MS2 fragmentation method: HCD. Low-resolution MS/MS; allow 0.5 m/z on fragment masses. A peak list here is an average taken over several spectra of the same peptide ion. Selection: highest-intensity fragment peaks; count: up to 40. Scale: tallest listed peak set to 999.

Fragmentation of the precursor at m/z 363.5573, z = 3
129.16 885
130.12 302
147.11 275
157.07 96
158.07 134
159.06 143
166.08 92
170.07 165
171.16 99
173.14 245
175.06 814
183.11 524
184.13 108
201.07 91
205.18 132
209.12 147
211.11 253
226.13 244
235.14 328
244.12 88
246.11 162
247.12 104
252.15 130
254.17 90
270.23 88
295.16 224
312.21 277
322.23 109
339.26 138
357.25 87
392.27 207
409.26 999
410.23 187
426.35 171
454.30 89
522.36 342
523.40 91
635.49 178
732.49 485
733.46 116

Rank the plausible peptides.
  IDKPILPHR [confident]

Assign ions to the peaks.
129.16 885 ?
130.12 302 ?
147.11 275 ?
157.07 96 ?
158.07 134 ?
159.06 143 ?
166.08 92 ?
170.07 165 ?
171.16 99 ?
173.14 245 ?
175.06 814 y1
183.11 524 ?
184.13 108 ?
201.07 91 a2
205.18 132 y3 2+
209.12 147 ?
211.11 253 b2-H2O
226.13 244 ?
235.14 328 ?
244.12 88 ?
246.11 162 ?
247.12 104 ?
252.15 130 ?
254.17 90 ?
270.23 88 ?
295.16 224 y2-NH3
312.21 277 y2
322.23 109 ?
339.26 138 b3-H2O
357.25 87 b3
392.27 207 y3-NH3
409.26 999 y3
410.23 187 y3 13C
426.35 171 ?
454.30 89 b4
522.36 342 y4
523.40 91 y4 13C
635.49 178 y5
732.49 485 y6
733.46 116 y6 13C

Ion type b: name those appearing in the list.
b3 and b4.

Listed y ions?
y1, y2, y3, y4, y5 and y6.

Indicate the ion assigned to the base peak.
m/z 409.26 is labelled y3, which refers to the last 3 residues (PHR), charge 1+.